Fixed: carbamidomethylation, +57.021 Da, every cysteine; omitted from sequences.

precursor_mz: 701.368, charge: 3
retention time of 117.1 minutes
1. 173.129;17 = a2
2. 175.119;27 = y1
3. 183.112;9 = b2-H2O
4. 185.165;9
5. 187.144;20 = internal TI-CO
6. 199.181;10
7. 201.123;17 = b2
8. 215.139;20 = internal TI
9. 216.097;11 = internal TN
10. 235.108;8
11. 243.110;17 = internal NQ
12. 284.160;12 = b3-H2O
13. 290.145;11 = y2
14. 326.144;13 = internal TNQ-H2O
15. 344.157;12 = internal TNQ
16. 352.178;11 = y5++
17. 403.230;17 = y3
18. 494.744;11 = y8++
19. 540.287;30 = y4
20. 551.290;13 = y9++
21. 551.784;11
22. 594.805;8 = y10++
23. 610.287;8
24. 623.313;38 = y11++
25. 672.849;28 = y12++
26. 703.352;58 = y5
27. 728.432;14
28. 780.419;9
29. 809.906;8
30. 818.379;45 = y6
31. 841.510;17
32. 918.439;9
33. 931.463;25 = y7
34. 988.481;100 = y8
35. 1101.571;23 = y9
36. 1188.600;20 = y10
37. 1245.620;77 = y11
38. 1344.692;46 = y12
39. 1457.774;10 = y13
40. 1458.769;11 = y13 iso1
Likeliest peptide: ISTNQTIVGSLGLDYHLDR (near certain)
Calculated monoisotopic mass: 2101.0804 Da
Backbone bonds with an ion: 14 of 18
Source protein: Outer membrane protein beta-barrel domain-containing protein (B9G79_06580, A0A1Z3NDA1)
Position in protein: 195-213

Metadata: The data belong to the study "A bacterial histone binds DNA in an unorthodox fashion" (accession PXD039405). The digesting enzyme was trypsin. Fragmentation mode: HCD.